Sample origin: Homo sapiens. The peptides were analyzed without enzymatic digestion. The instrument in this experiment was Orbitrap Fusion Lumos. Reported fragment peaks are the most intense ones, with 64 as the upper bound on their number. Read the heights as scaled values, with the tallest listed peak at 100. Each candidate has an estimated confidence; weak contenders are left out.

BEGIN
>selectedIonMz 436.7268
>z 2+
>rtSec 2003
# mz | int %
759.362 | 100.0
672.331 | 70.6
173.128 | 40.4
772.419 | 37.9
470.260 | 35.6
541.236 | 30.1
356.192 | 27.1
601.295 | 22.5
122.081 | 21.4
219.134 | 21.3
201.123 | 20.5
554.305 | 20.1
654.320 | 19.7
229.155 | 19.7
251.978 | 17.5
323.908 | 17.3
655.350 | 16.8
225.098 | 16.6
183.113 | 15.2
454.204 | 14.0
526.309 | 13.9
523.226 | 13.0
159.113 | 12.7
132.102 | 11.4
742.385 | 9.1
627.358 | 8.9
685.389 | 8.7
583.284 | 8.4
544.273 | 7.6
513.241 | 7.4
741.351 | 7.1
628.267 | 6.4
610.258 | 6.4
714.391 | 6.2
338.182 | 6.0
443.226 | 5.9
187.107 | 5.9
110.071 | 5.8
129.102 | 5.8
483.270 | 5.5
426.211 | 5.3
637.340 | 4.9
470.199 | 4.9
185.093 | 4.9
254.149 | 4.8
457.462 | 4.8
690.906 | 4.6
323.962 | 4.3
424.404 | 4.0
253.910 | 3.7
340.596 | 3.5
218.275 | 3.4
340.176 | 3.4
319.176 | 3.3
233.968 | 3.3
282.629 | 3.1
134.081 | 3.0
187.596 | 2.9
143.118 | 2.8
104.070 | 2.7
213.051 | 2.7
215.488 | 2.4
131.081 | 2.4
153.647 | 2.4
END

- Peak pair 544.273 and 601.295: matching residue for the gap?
  The peaks are 57.022 apart, matching glycine (G) with residue mass 57.021.

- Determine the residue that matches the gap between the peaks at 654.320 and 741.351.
  Gap: 87.031 | Match: serine (S) | Residue mass: 87.032

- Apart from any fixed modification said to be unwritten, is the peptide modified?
  Modifications to report: none.

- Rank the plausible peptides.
  ISAGTSHSL [secure]

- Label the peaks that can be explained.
  759.362  y8+
672.331  y7+
173.128  a2+
356.192  y3+
601.295  y6+
219.134  y2+
201.123  b2+
654.320  b7+
225.098  int(SH)
183.113  b2-H2O+
132.102  y1+
583.284  y6-H2O+
544.273  y5+
741.351  b8+
338.182  y3-H2O+
443.226  y4+
110.071  imm H
254.149  b3-H2O+